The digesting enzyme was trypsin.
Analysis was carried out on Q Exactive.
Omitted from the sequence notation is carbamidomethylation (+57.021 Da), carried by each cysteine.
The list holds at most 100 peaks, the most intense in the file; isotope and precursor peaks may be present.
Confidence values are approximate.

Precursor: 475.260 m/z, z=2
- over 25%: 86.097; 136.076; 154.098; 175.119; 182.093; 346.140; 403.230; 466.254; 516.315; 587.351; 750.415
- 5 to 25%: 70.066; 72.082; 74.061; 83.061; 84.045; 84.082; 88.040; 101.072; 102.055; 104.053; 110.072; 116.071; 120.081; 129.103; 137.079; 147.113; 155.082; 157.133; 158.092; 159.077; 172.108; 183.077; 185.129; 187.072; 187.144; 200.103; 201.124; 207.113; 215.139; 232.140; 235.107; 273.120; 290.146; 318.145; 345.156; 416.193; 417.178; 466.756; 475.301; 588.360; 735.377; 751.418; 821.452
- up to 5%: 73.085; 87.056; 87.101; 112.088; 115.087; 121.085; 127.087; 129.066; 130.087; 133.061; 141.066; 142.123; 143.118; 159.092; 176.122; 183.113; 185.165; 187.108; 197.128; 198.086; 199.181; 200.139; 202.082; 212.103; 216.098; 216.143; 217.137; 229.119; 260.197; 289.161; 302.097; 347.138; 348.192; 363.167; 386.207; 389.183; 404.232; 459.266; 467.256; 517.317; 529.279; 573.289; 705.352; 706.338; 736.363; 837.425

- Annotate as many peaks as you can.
    175.119 y(1) +R
  290.146 y(2) +D
  403.230 y(3) +I
  516.315 y(4) +L
  587.351 y(5) +A
  750.415 y(6) +Y
  821.452 y(7) +A
  200.103 b(2) +QA
  363.167 b(3) +Y
  158.092 y(1)-NH3
  273.120 y(2)-NH3
  386.207 y(3)-NH3
  182.093 b(2)-H2O
  183.077 b(2)-NH3
  345.156 b(3)-H2O
  346.140 b(3)-NH3
  416.193 b(4)-H2O
  417.178 b(4)-NH3
  529.279 b(5)-H2O
  101.072 a(1)
  172.108 a(2)
  466.254 prec-H2O²⁺
  157.133 internal AL-CO
  185.129 internal AL
  201.124 internal ID-CO
  207.113 internal AY-CO
  229.119 internal ID
  235.107 internal AY
  348.192 internal YAL
  84.045 immonium Q-NH3
  86.097 immonium L/I
  88.040 immonium D
  112.088 immonium R-NH3
  136.076 immonium Y
  87.101 immonium L/I isotope
  137.079 immonium Y isotope
  176.122 y(1) isotope
  404.232 y(3) isotope
  466.756 prec-H2O²⁺ isotope
  467.256 prec-H2O²⁺ 2nd isotope
  517.317 y(4) isotope
  588.360 y(5) isotope
  751.418 y(6) isotope

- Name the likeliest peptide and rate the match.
  QAYALIDR (high)

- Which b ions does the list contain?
  b2 and b3.